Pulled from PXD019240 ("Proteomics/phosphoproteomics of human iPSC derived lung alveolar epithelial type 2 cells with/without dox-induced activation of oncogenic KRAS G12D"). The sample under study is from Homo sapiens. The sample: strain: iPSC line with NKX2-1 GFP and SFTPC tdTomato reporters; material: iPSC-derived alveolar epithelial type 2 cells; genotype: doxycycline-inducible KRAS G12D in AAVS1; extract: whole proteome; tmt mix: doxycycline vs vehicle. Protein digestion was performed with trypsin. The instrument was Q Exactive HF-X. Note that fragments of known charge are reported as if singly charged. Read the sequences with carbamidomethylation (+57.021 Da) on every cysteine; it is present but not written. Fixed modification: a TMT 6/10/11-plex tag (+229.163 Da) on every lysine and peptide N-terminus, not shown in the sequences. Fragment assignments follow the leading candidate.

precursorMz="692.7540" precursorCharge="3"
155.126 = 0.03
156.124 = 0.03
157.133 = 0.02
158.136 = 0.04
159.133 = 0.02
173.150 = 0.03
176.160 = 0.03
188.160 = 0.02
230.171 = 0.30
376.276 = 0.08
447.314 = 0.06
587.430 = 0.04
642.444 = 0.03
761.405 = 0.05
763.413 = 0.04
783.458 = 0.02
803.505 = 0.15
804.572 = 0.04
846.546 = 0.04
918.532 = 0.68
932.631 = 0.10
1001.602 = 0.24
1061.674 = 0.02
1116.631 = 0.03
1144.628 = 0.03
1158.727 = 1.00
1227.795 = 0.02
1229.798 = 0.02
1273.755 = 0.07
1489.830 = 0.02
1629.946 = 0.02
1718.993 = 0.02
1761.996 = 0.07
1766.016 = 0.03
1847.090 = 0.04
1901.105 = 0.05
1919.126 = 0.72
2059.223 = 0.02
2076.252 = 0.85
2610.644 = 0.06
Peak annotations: 376.28 [y1 +K]; 447.31 [y2 +A]; 804.57 [y3 +K]; 932.63 [y4 +Q]; 1061.67 [y5 +E]; 1158.73 [y6 +P]; 1273.76 [y7 +D]; 1489.83 [y9 +TD]; 587.43 [b1 +K]; 803.51 [b3 +TD]; 918.53 [b4 +D]; 1144.63 [b6 +PE]; 1629.95 [b8 +QK]; 1116.63 [a6]; 2076.25 [precursor]; 783.46 [int. PEQKA]; 230.17 [intact tag]
First choice: KTDDPEQKAK
Reliability: 99%
Elemental formula: C80[13C]16H162N18[15N]4O27; Calculated mass: 2075.2398 Da; Mass error: +0.2 ppm; Source protein: Aspartyl/asparaginyl beta-hydroxylase (ASPH, Q12797); Species: Homo sapiens; Observed mass: 2075.240 Da; Order taken from the database: T2-D3